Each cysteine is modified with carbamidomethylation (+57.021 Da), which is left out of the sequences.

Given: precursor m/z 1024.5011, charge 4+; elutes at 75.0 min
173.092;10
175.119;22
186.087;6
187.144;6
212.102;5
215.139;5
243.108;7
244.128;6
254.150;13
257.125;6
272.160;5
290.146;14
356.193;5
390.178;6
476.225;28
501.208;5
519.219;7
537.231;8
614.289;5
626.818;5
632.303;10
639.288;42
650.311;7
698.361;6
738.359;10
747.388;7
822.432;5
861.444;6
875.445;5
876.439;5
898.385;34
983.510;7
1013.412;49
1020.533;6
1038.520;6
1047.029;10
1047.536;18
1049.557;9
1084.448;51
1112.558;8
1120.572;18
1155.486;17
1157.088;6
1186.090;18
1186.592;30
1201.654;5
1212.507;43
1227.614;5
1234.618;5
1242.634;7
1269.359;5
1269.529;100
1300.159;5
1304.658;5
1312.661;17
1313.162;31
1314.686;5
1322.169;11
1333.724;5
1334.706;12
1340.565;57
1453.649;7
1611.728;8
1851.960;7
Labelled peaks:
* 175.12 = y1 +R
* 290.15 = y2 +D
* 476.23 = y3 +W
* 639.29 = y4 +Y
* 738.36 = y5 +V
* 898.39 = y6 +C
* 1013.41 = y7 +D
* 1084.45 = y8 +A
* 1155.49 = y9 +A
* 1212.51 = y10 +G
* 1269.53 = y11 +G
* 1340.57 = y12 +A
* 1453.65 = y13 +L
* 1611.73 = y15 +GT
* 173.09 = b2 +AT
* 537.23 = b6
* 650.31 = b7 +I
* 1047.03 = b20^2
* 698.36 = b20^3
* 1120.57 = b21^2 +F
* 747.39 = b21^3
* 1186.09 = b22^2 +M
* 1242.63 = b23^2 +L
* 212.10 = b3-H2O
* 519.22 = b6-H2O
* 632.30 = b7-H2O
* 1038.52 = b20-NH3^2
* 1312.66 = b25-H2O^2
* 1313.16 = b25-NH3^2
* 186.09 = int AGG
* 187.14 = int TL-CO
* 215.14 = int TL
* 243.11 = int NQ
* 254.15 = int LGT-H2O
* 257.13 = int AGGA
* 272.16 = int LGT
* 356.19 = int INQ
* 390.18 = int NQF
* 1047.54 = b20^2 iso1
* 1186.59 = b22^2 iso1
Top candidate: ATGGSYIGSQSMKKIVEINQFMLGTLAGGAADCVYWDR 0.99
Mods: only the fixed ones | Theoretical neutral mass: 4093.9700 Da | Matched intensity: 84% | Bond coverage: 20 of 37 | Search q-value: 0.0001 | Source protein: Proteasome subunit beta (Prosbeta5, Q9NHX7) | Protein positions: 93-130 | Species: Drosophila melanogaster

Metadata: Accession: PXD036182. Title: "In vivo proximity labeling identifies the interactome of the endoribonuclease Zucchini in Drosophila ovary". Organism of origin: Drosophila melanogaster. Recorded for this sample: material: ovary; genotype: transgenic Zucchini-TurboID; treatment: bait: Zucchini-TurboID; extract: streptavidin-enriched biotinylated peptides. Cleavage enzyme: trypsin. MS2 spectra: HCD, acquired on Orbitrap Eclipse.